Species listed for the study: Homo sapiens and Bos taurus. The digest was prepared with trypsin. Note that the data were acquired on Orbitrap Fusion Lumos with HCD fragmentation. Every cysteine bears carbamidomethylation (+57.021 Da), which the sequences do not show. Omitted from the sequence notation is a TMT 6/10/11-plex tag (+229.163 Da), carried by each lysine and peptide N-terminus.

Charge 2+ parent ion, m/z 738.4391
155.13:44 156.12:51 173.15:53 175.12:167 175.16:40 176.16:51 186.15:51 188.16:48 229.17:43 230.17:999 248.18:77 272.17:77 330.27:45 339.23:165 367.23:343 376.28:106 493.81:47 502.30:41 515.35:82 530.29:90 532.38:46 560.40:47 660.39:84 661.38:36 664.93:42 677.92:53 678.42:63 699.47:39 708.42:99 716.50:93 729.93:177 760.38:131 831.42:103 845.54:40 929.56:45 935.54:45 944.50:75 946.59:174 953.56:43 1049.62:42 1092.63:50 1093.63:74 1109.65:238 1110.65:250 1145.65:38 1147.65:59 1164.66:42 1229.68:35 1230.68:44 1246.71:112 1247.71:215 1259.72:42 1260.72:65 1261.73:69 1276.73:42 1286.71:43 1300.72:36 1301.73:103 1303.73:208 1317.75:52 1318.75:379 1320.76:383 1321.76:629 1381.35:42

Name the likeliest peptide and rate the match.
- HYTEAIKR: secure, 99%

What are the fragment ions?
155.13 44 ?
156.12 51 ?
173.15 53 ?
175.12 167 y1
175.16 40 ?
176.16 51 ?
186.15 51 ?
188.16 48 ?
229.17 43 ?
230.17 999 cleaved tag
248.18 77 ?
272.17 77 ?
330.27 45 ?
339.23 165 a1
367.23 343 b1
376.28 106 ?
493.81 47 ?
502.30 41 a2
515.35 82 y2-NH3
530.29 90 b2
532.38 46 y2
560.40 47 ?
660.39 84 ?
661.38 36 ?
664.93 42 ?
677.92 53 ?
678.42 63 ?
699.47 39 y4-NH3
708.42 99 ?
716.50 93 y4
729.93 177 precursor-NH3^2+
760.38 131 b4
831.42 103 b5
845.54 40 y5
929.56 45 y6-NH3
935.54 45 ?
944.50 75 b6
946.59 174 y6
953.56 43 ?
1049.62 42 ?
1092.63 50 y7-NH3
1093.63 74 ?
1109.65 238 y7
1110.65 250 y7 isotope
1145.65 38 ?
1147.65 59 ?
1164.66 42 ?
1229.68 35 ?
1230.68 44 ?
1246.71 112 ?
1247.71 215 ?
1259.72 42 ?
1260.72 65 ?
1261.73 69 ?
1276.73 42 ?
1286.71 43 ?
1300.72 36 ?
1301.73 103 ?
1303.73 208 ?
1317.75 52 ?
1318.75 379 ?
1320.76 383 ?
1321.76 629 ?
1381.35 42 ?

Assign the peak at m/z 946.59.
m/z 946.59 represents y6, namely the last 6 residues (TEAIKR), charge 1+.

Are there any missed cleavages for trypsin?
n = 1; after K7.